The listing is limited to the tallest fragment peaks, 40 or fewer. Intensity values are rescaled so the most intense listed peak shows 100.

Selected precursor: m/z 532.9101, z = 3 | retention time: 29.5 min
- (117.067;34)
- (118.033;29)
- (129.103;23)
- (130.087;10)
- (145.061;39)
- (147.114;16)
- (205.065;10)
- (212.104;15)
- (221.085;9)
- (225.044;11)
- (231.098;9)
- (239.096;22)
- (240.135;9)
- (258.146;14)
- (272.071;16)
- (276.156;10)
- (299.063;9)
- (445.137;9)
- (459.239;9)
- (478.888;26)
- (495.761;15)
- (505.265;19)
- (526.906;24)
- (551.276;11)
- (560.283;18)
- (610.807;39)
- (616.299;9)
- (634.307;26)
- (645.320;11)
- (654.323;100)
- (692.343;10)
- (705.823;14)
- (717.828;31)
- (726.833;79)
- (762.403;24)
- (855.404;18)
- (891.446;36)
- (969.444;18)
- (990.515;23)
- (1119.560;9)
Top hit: [Acetyl]-SC[Carbamidomethyl]STEVEKETQEK
Match confidence: 99%
Calculated monoisotopic mass: 1595.6985 Da
Mass error: +6.2 ppm
Explained intensity: 53%
Backbone bonds with an ion: 10 of 12
From protein: V-type proton ATPase subunit G 1 (ATP6V1G1, O75348)
Residues: 68-80
Assigned peaks: {"147.114": "y_1", "276.156": "y_2", "505.265": "y_4", "634.307": "y_5", "762.403": "y_6", "891.446": "y_7", "990.515": "y_8", "495.761": "y_8^2+", "1119.560": "y_9", "560.283": "y_9^2+", "610.807": "y_10^2+", "654.323": "y_11^2+", "129.103": "y_1-18", "130.087": "y_1-17", "258.146": "y_2-18", "616.299": "y_5-18", "551.276": "y_9-18^2+", "645.320": "y_11-18^2+", "272.071": "b_2-18", "526.906": "prec-18^3+", "231.098": "int(TE)"}

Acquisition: Sample source (organism): Homo sapiens. Fragmented using HCD.